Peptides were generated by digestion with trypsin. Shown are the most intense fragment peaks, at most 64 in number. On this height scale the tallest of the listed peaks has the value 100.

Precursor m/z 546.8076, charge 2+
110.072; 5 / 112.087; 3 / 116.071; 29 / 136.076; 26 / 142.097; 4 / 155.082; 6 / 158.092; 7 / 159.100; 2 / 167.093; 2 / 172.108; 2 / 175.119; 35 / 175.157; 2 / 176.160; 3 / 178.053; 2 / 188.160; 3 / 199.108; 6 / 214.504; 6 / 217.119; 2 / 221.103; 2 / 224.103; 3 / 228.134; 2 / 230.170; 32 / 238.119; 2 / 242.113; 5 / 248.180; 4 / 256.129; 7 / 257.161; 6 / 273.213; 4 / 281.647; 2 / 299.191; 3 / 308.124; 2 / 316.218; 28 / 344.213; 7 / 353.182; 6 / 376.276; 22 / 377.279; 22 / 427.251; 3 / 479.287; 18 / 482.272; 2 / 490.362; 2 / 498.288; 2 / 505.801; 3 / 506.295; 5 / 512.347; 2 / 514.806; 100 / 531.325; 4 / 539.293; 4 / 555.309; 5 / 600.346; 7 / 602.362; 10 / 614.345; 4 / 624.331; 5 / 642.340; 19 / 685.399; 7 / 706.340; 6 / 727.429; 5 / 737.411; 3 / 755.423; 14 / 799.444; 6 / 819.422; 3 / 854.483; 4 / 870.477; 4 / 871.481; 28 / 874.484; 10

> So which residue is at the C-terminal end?
The residue is arginine (R).

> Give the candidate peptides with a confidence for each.
(tmt)-NM(ox)AGSLVR, secure

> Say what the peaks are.
112.087: imm R-NH3 | 158.092: y1-NH3 | 175.119: y1 | 230.170: cleaved tag | 257.161: y2-NH3 | 316.218: a1 | 344.213: b1 | 427.251: b2-CH4SO | 498.288: b3-CH4SO | 514.806: prec-CH4SO++ | 531.325: y5 | 555.309: b4-CH4SO | 602.362: y6 | 642.340: b5-CH4SO | 685.399: y7-CH4SO | 706.340: b5 | 755.423: b6-CH4SO | 819.422: b6

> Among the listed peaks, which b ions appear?
b1, b5 and b6.